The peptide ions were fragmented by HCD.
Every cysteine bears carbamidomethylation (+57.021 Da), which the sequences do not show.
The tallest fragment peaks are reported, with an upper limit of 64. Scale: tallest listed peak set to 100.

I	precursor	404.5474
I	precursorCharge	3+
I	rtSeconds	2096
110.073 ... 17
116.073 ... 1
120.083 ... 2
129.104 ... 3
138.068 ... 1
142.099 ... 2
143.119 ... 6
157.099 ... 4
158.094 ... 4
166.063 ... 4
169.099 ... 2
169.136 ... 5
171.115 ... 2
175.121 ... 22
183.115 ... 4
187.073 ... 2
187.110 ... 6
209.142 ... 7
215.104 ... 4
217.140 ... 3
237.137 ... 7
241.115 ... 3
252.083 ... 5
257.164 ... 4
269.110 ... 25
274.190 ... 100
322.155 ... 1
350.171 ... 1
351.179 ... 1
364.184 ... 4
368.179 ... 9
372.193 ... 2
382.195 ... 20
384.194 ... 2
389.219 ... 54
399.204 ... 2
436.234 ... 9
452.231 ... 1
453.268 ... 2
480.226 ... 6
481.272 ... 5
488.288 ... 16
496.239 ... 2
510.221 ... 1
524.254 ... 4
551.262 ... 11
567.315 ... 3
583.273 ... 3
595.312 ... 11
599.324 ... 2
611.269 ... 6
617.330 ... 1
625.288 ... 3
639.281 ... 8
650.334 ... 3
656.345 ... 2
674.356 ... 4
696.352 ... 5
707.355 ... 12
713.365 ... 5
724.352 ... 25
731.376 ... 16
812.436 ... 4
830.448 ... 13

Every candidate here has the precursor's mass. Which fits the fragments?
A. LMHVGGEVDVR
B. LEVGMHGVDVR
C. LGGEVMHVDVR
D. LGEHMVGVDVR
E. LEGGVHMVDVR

LMHVGGEVDVR, candidate A.

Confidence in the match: confident
Fragment ions: 274.190 (y2); 389.219 (y3); 724.352 (b7); 269.110 (internal MH); 175.121 (y1); 382.195 (b3); 110.073 (imm(H)); 731.376 (y7); 488.288 (y4); 830.448 (y8); 595.312 (b6); 368.179 (internal MHV); 237.137 (internal HV); 209.142 (internal HV-CO); 187.110 (internal VD-CO); 713.365 (y7-H2O); 812.436 (y8-H2O); 158.094 (y1-NH3); 157.099 (internal VG); 674.356 (y6); 257.164 (y2-NH3); 215.104 (internal VD); 364.184 (b3-H2O); 241.115 (internal MH-CO); 129.104 (internal VG-CO); 567.315 (a6); 217.140 (a2); 599.324 (y5-H2O); 187.073 (internal GE); 372.193 (y3-NH3); 656.345 (y6-H2O); 351.179 (internal HVGG); 617.330 (y5)